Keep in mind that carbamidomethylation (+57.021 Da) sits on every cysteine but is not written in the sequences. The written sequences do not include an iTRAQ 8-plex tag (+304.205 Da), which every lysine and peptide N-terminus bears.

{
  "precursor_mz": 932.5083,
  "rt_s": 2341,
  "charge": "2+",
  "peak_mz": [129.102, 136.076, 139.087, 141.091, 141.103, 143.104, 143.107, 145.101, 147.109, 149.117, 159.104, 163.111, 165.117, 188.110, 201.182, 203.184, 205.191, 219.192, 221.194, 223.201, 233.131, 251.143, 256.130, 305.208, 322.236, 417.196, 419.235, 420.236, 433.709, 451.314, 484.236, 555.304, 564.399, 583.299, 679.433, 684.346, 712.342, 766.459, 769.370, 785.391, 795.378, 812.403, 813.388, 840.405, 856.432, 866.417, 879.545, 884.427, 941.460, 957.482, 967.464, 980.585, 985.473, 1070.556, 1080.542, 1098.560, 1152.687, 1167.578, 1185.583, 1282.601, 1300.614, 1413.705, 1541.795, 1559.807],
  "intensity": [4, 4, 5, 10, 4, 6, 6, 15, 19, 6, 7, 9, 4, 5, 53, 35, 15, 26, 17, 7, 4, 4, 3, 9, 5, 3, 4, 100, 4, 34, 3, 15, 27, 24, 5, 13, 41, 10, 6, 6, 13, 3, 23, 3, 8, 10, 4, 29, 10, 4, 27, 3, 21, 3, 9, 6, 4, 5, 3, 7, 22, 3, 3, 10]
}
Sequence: DYETATLSDIK
Assignment confidence: near certain
Modified residues: only the fixed ones | Calculated mass: 1863.0087 Da | Bonds covered: 10 of 10 | Residues whose order the peaks leave open: none
Ion assignments:
451.314	y1
564.399	y2
679.433	y3
766.459	y4
879.545	y5
980.585	y6
1152.687	y8
420.236	b1
583.299	b2
712.342	b3
813.388	b4
884.427	b5
985.473	b6
1098.560	b7
1185.583	b8
1300.614	b9
1413.705	b10
795.378	b4-H2O
866.417	b5-H2O
967.464	b6-H2O
1080.542	b7-H2O
1167.578	b8-H2O
1282.601	b9-H2O
555.304	a2
684.346	a3
785.391	a4
856.432	a5
957.482	a6
1070.556	a7
417.196	int TLSD
136.076	immonium Y

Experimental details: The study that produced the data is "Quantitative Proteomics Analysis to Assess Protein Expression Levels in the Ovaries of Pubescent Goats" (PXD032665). Origin (species): Capra hircus. Sample conditions: strain: Anhui white goat; material: ovary; itraq mix: prepubertal and pubertal ovaries. Cleavage enzyme: trypsin. For these measurements the instrument was Q Exactive HF.